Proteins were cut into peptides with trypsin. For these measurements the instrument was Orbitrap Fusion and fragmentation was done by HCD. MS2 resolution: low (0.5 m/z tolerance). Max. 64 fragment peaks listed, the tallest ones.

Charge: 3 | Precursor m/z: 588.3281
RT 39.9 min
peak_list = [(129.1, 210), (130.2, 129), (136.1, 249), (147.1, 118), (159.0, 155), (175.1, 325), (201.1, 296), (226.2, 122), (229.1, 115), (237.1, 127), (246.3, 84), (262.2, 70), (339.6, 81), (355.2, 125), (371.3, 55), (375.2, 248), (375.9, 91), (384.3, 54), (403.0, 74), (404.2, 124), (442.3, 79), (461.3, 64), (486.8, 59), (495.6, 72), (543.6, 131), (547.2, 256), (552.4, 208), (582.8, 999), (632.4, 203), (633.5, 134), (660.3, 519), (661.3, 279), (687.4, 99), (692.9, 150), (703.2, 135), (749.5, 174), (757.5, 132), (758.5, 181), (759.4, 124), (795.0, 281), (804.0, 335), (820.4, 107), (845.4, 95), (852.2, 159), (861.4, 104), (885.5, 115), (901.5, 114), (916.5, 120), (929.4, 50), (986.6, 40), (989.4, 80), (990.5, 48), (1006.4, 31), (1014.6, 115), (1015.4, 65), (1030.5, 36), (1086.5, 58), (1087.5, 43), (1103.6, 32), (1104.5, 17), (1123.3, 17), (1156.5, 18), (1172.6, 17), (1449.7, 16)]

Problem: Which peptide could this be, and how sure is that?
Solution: RGIGYLPQEASIFRR
P(correct): 99%

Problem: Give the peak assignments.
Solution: {"a1": 129.1, "imm Y": 136.1, "y1": 175.1, "y6^2": 375.2, "b4": 384.3, "y3-NH3": 461.3, "b5": 547.2, "y9^2": 552.4, "a6": 632.4, "b6": 660.3, "b6 13C": 661.3, "y6": 749.5, "b7": 757.5, "b14^2 or y14-H2O^2": 795.0, "y14^2": 804.0, "y7-NH3": 861.4, "b8": 885.5, "y8": 1006.4, "b9": 1014.6, "b9 13C": 1015.4, "y9-NH3": 1086.5, "y9-NH3 13C": 1087.5, "y9": 1103.6, "y9 13C": 1104.5, "b11": 1172.6}

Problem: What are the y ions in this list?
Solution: y1, y6, y8, y9 and y14.